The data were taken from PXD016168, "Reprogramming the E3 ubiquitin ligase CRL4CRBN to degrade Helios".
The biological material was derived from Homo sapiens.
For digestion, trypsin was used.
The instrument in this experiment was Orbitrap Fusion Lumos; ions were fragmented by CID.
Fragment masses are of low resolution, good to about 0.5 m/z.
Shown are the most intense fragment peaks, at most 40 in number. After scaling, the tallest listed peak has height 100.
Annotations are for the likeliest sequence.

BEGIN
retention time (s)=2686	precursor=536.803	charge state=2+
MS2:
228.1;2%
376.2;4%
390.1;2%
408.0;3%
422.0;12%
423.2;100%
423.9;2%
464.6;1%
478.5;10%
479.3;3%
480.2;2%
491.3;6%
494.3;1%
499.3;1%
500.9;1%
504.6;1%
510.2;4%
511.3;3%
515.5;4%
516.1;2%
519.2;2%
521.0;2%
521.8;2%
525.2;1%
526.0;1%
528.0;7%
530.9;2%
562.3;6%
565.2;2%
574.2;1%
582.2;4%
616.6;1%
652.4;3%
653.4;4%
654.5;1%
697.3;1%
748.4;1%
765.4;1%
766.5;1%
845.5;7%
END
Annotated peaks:
376.2	y1 +K(+229.16)
491.3	y2 +D
562.3	y3 +A
845.5	y5 +PW
423.2	y5++
228.1	b2 +LN
582.2	b5 +PWA
565.2	b5-NH3
528.0	precursor-H2O++
Possible identities:
1. LNPWADK(+229.16) (0.99)
Calculated monoisotopic mass: 1071.5916 Da; Intensity explained: 64%; Backbone bonds with an ion: 4 of 6; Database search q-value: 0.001; Source protein: Patatin-like phospholipase domain-containing protein 6 (PNPLA6, Q8IY17); Residues: 1184-1190; Protein's organism: Homo sapiens; Stretches of unproven order: L1-N2, P3-W4